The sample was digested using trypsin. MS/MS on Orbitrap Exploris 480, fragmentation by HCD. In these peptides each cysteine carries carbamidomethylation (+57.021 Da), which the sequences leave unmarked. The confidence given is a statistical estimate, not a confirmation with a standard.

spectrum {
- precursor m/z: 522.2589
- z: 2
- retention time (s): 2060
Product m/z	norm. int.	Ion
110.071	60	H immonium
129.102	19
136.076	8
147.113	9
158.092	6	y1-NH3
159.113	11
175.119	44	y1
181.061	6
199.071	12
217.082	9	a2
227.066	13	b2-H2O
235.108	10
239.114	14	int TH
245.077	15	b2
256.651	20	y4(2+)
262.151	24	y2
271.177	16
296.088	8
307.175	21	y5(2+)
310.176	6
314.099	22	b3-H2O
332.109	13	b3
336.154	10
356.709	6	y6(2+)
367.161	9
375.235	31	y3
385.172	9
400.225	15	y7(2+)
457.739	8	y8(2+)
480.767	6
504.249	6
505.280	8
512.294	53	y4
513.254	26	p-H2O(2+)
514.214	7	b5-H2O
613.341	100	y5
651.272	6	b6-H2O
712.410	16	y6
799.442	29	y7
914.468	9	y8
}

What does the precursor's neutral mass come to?
1042.503 Da; that is (m/z − 1.00728) times 2.

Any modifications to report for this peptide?
No modifications to list.

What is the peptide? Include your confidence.
EDSVTHISR
ID confidence: firm

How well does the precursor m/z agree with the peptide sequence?
The calculated m/z is 522.2594, so the error is -1.0 ppm.

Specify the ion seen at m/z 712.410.
m/z 712.410 is due to y6, that is, the last 6 residues (VTHISR), charge 1+.